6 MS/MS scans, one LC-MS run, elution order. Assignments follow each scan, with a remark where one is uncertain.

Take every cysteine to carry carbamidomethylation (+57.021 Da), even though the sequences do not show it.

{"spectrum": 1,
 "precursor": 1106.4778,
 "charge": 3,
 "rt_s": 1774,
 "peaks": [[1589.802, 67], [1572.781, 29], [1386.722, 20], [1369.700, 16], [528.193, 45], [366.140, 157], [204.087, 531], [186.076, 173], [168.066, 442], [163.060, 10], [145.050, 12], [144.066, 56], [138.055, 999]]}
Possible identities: no peptide assigned

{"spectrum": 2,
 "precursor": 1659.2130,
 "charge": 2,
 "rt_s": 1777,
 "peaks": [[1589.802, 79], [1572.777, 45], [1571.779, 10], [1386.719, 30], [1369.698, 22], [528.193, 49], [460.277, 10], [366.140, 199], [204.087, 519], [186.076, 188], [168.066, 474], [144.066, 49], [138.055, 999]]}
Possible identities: unknown

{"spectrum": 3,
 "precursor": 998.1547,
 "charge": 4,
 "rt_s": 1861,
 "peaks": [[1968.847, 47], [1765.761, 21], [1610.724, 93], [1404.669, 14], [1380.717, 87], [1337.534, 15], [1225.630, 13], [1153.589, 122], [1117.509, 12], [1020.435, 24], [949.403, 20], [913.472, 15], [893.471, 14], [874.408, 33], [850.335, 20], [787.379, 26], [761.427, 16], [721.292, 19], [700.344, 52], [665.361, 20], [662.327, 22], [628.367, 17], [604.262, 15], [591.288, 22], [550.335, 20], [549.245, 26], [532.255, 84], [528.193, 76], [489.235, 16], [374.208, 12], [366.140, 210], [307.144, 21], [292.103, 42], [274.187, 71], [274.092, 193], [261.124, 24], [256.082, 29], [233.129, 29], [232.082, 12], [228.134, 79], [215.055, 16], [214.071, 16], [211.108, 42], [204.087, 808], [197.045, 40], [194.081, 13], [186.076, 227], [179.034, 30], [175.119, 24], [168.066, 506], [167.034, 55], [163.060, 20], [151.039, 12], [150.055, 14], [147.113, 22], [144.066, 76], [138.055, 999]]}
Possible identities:
* LSCNSSGWSSPAPQCK plus an N-glycan near 2223 Da; its composition is open, taking the precursor as the M+1 isotope peak (confidence 0.90)
Fragment ions:
138.055,HexNAc fragment oxonium
204.087,HexNAc oxonium
168.066,HexNAc-2H2O oxonium
186.076,HexNAc-H2O oxonium
366.140,HexHexNAc oxonium
532.255,y4
144.066,HexNAc fragment oxonium
528.193,Hex2HexNAc oxonium
700.344,y6
1968.847,Y1
874.408,y8
787.379,y7
147.113,y1
307.144,y2
1765.761,Y0
1117.509,y10

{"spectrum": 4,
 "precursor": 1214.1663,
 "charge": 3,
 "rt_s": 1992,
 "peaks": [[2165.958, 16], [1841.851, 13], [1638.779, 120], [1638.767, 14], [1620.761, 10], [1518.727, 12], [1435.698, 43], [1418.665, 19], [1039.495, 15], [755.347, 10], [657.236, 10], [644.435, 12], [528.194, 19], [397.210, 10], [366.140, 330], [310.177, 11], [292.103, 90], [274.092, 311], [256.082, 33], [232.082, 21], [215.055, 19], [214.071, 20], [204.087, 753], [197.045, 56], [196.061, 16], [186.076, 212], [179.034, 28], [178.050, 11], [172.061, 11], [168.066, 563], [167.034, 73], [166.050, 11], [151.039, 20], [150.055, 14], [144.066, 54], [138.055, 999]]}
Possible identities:
* IEFNHNAN[Glycan:HexNAc4Hex5NeuAc2]VSYK (confidence 0.90)
Formula: C148H230N24O81 | Error: +4.2 ppm
Fragment ions:
138.055,HexNAc fragment oxonium
204.087,HexNAc oxonium
168.066,HexNAc-2H2O oxonium
366.140,HexHexNAc oxonium
274.092,NeuAc-H2O oxonium
186.076,HexNAc-H2O oxonium
1638.779,Y1
292.103,NeuAc oxonium
144.066,HexNAc fragment oxonium
1435.698,Y0
528.194,Hex2HexNAc oxonium
2165.958,Y4
1039.495,b9
1841.851,Y2
310.177,y2
657.236,HexHexNAcNeuAc oxonium
755.347,b6
397.210,y3

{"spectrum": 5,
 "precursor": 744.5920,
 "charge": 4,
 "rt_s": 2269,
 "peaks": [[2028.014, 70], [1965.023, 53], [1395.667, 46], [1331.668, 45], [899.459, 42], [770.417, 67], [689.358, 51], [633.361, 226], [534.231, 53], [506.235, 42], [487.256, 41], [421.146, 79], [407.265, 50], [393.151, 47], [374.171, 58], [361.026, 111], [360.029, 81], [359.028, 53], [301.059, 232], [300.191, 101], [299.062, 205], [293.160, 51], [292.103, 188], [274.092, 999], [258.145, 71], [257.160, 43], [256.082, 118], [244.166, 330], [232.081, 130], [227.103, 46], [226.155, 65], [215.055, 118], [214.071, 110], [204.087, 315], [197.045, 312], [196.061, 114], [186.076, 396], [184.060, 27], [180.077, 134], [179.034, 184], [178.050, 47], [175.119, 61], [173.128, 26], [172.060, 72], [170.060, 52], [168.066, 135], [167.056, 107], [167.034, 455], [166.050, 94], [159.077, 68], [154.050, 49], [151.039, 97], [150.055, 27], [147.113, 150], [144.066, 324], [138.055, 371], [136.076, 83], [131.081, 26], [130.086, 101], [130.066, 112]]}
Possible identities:
* ASPTRPSSM[Oxidation]VVEHPEFLK plus O-linked sugar of composition HexNAc1Hex1NeuAc2 (+947.323 Da), site not determined (confidence 0.90)
Fragment ions:
274.092,NeuAc-H2O oxonium
186.076,HexNAc-H2O oxonium
138.055,HexNAc fragment oxonium
144.066,HexNAc fragment oxonium
204.087,HexNAc oxonium
633.361,y5
292.103,NeuAc oxonium
147.113,y1
168.066,HexNAc-2H2O oxonium
130.086,y1-NH3
2028.014,Y0
159.077,b2
770.417,y6
374.171,internal PEF
407.265,y3
1395.667,b13
227.103,internal PE
1331.668,y11
899.459,y7
487.256,internal PEFL
131.081,a2

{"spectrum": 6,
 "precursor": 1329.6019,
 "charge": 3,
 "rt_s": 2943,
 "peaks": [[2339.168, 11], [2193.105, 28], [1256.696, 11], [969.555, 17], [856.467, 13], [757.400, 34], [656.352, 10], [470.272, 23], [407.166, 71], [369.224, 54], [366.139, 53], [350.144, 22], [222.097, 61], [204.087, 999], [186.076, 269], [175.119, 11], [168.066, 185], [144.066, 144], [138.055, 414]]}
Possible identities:
* FINETESTVIVTWTPPR plus an N-glycan near 1997 Da; its composition is open (confidence 0.90)
Fragment ions:
204.087,HexNAc oxonium
138.055,HexNAc fragment oxonium
186.076,HexNAc-H2O oxonium
168.066,HexNAc-2H2O oxonium
144.066,HexNAc fragment oxonium
369.224,y3
366.139,HexHexNAc oxonium
757.400,y6
2193.105,Y1
470.272,y4
969.555,y8
856.467,y7
1256.696,y11
2339.168,Y1+Fuc
175.119,y1
656.352,y5

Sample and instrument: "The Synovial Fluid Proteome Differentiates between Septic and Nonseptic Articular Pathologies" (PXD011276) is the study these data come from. Sample origin: Equus caballus. The study profiles the equine synovial fluid proteome to find protein markers that separate septic from non-septic joint disease, and osteoarthritis from osteochondrosis. Synovial fluid from clinically diagnosed horses and from healthy abattoir joints was compared by label-free quantitative proteomics. The runs here cover the healthy, osteoarthritis and osteochondrosis groups. The proteins were cleaved with trypsin. MS instrument: Q Exactive.